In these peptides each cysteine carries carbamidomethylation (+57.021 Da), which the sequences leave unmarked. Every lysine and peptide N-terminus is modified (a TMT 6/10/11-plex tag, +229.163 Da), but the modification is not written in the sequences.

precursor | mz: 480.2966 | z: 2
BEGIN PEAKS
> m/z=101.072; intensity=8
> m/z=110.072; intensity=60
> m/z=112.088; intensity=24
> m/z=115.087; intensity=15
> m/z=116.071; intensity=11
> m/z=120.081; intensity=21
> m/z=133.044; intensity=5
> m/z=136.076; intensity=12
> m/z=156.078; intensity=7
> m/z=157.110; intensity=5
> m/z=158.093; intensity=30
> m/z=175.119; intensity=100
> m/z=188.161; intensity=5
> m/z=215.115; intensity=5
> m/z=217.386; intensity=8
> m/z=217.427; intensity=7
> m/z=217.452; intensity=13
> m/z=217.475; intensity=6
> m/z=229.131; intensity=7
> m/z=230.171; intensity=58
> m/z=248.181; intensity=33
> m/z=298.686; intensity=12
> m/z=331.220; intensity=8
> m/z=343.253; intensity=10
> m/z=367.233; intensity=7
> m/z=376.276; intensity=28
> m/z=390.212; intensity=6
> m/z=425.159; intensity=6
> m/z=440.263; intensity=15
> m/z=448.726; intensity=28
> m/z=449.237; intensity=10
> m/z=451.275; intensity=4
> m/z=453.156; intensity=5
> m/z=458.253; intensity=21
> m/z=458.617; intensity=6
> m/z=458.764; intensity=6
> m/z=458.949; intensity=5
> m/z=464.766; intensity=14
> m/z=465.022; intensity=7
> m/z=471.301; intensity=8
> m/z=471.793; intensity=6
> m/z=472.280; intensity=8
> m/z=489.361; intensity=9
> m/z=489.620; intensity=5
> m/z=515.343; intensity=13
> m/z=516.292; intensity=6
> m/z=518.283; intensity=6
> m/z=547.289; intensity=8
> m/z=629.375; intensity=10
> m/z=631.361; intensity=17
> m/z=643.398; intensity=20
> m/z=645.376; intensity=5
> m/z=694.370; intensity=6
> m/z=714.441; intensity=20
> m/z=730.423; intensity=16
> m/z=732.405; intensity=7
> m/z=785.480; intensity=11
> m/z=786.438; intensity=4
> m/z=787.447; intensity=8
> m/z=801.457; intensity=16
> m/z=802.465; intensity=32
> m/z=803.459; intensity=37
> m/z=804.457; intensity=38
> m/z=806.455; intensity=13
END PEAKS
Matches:
- TLAQAAR	0.98
Modifications: only the fixed ones
Formula: C38[13C]4H75N12[15N]O12
Calculated monoisotopic mass: 958.5763 Da
Mass error: +2.5 ppm
Explained intensity: 34%
Cleavages seen: 6 of 6
Residues whose order the peaks leave open: none
Peaks accounted for: {"101.07": "immonium Q", "112.09": "immonium R-NH3", "157.11": "y1-H2O", "158.09": "y1-NH3", "175.12": "y1", "229.13": "y2-NH3", "230.17": "tag ion", "331.22": "b1", "471.30": "prec-H2O 2+", "471.79": "prec-NH3 2+", "515.34": "b3", "516.29": "y5", "629.38": "y6", "643.40": "b4", "714.44": "b5", "785.48": "b6"}

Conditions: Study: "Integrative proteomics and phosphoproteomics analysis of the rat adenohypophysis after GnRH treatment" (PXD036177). Source organism: Rattus norvegicus. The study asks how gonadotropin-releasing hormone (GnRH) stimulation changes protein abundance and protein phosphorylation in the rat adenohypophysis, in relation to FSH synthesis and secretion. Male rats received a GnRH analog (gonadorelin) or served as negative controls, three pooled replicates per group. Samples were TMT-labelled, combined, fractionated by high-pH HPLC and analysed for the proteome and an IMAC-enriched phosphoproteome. Sample conditions: material: adenohypophysis; multiplexed conditions: negative control and GnRH (gonadorelin) treated. The proteins had been digested by trypsin. Mass spectrometer Q Exactive HF, fragmentation HCD.